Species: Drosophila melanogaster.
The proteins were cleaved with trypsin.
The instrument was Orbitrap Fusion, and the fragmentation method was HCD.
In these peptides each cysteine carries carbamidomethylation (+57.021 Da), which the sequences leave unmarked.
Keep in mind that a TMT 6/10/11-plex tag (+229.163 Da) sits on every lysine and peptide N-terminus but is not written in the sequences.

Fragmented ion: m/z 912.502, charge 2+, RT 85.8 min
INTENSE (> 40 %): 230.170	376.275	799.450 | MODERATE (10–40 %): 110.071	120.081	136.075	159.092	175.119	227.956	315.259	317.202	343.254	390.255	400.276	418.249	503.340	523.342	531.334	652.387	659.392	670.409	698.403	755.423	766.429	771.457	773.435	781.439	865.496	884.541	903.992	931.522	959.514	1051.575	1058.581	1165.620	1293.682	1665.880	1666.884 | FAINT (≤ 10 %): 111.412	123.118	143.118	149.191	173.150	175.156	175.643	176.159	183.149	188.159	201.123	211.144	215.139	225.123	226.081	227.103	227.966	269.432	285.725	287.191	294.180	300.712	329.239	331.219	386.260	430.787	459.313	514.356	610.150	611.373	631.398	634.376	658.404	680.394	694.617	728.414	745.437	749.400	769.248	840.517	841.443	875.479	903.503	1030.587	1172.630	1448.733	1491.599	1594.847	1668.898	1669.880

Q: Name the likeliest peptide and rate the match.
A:
* STLQNWVNEFK - highly likely, 90%

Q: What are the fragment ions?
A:
| m/z | ion |
|---|---|
| 230.170 | intact tag |
| 376.275 | y1 |
| 773.435 | b5 |
| 531.334 | b3 |
| 418.249 | b2 |
| 120.081 | imm. F |
| 959.514 | b6 |
| 766.429 | y4 |
| 755.423 | b5-H2O |
| 523.342 | y2 |
| 865.496 | y5 |
| 659.392 | b4 |
| 1165.620 | y7 |
| 652.387 | y3 |
| 931.522 | a6 |
| 503.340 | a3 |
| 1058.581 | b7 |
| 1051.575 | y6 |
| 1293.682 | y8 |
| 159.092 | imm. W |
| 390.255 | a2 |
| 317.202 | b1 |
| 903.992 | prec-NH3^2+ |
| 1172.630 | b8 |
| 631.398 | a4 |
| 1448.733 | b10 |
| 634.376 | y3-H2O |
| 215.139 | internal TL |
| 903.503 | prec-H2O^2+ |
| 1030.587 | a7 |
| 749.400 | y4-NH3 |
| 745.437 | a5 |

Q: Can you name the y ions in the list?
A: y1, y2, y3, y4, y5, y6, y7 and y8.